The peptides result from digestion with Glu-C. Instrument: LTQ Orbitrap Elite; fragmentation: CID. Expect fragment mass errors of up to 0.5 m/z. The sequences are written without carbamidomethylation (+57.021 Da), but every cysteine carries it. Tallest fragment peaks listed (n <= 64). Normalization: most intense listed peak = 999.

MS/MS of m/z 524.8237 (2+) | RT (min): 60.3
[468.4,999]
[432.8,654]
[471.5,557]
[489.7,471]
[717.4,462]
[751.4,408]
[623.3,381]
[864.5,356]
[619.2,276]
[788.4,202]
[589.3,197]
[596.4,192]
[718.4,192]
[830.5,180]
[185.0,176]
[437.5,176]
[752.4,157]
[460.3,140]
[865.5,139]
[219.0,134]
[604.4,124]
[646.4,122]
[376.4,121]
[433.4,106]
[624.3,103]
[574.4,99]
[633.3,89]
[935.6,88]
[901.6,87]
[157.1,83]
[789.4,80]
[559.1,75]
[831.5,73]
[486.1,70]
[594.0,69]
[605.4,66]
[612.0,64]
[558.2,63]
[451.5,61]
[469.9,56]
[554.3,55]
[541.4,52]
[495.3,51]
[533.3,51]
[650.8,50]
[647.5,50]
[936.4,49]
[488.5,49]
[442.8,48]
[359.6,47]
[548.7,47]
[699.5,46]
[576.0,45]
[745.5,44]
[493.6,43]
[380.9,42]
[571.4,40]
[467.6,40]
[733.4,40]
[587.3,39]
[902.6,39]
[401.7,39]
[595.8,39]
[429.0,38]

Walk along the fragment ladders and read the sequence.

The precursor at m/z 524.8237 with charge 2+ has a neutral mass of 1047.633 Da.

y ions: C-terminus first, starting mass water plus a proton (19.018):
y2 219.0: +200.0 = a gap that may be A + E, or L/I + S, or T + V (this step gives no order)
y4 495.3: +276.3 = a gap that may be E + F, or E + M(+15.99), or L/I + Y (this step gives no order)
y5 623.3: +128.0 = K/Q
y6 751.4: +128.1 = K/Q
y7 864.5: +113.1 = L/I
y8 935.6: +71.1 = A
From the final y ion to the full peptide (MH+): 113.0 = L/I

Here is the b series, read from the N-terminus and starting from a proton (1.007):
b2 185.0: +184.0 = a gap that may be A + L/I, or P + S (this step gives no order)
b(n) 554.3: +369.3 = an unread stretch
b(n) 717.4: +163.1 = Y
b(n) 830.5: +113.1 = L/I
b(n) 901.6: +71.1 = A
Gap between the last b ion and the whole peptide (MH+, less water): 129.0 = E

Peptide: IALKKYLAE | calculated mass: 1047.633 Da. Telling L from I or K from Q takes more than these masses.

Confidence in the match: confident
Peak assignments:
m/z 157.1: a2
m/z 185.0: b2
m/z 219.0: y2
m/z 376.4: y6++
m/z 432.8: y7++
m/z 468.4: y8++
m/z 495.3: y4
m/z 554.3: b5
m/z 623.3: y5
m/z 624.3: y5 isotope
m/z 699.5: b6-H2O
m/z 717.4: b6
m/z 718.4: b6 isotope
m/z 733.4: y6-H2O
m/z 751.4: y6
m/z 752.4: y6 isotope
m/z 830.5: b7
m/z 831.5: b7 isotope
m/z 864.5: y7
m/z 865.5: y7 isotope
m/z 901.6: b8
m/z 902.6: b8 isotope
m/z 935.6: y8
m/z 936.4: y8 isotope